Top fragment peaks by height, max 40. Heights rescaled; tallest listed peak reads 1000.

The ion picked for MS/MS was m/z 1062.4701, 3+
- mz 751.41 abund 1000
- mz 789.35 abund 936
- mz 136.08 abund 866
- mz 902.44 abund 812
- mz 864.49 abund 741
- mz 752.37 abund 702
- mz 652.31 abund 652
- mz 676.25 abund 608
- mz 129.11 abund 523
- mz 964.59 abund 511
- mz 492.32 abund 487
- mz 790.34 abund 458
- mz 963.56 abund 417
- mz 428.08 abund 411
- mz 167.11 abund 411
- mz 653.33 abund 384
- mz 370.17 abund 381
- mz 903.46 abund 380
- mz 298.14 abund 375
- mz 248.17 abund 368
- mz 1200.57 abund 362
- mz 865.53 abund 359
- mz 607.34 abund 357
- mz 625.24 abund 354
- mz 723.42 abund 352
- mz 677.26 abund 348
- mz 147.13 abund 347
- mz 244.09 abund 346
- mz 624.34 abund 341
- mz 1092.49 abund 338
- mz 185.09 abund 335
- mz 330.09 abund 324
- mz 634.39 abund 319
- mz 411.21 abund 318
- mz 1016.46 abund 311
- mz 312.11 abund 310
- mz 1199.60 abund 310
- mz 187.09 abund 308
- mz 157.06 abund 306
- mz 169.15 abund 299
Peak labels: 147.13 = y(1) | 248.17 = y(2) | 492.32 = y(4) | 607.34 = y(5) | 1200.57 = y(10) | 185.09 = b(2) | 652.31 = b(6) | 751.41 = b(7) | 864.49 = b(8) | 963.56 = b(9) | 1092.49 = b(10) | 129.11 = y(1)-H2O | 676.25 = y(6)-H3PO4 | 789.35 = y(7)-H3PO4 | 902.44 = y(8)-H3PO4 | 1199.60 = y(11)-H3PO4 | 167.11 = b(2)-H2O | 411.21 = b(4)-NH3 | 157.06 = a(2) | 677.26 = y(6)-H3PO4 isotope | 790.34 = y(7)-H3PO4 isotope | 865.53 = b(8) isotope | 903.46 = y(8)-H3PO4 isotope
Top hit: ALQDSHVIVEGGS[+79.9663]GEGQGSPSLLLS[+79.9663]DDETK
Confidence in the match: possible, 55%
Close rivals: ALQDSHVIVEGGSGEGQGS[+79.9663]PSLLLS[+79.9663]DDETK - unlikely, 30%; ALQDSHVIVEGGSGEGQGS[+79.9663]PS[+79.9663]LLLSDDETK - unlikely, 5%
Protein: TBC1 domain family member 9B (Tbc1d9b, Q5SVR0) | Organism: Mus musculus

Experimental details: Sample: Mus musculus. MS/MS acquired on Orbitrap Fusion Lumos. Fragments were measured at unit resolution, so match them within 0.5 m/z.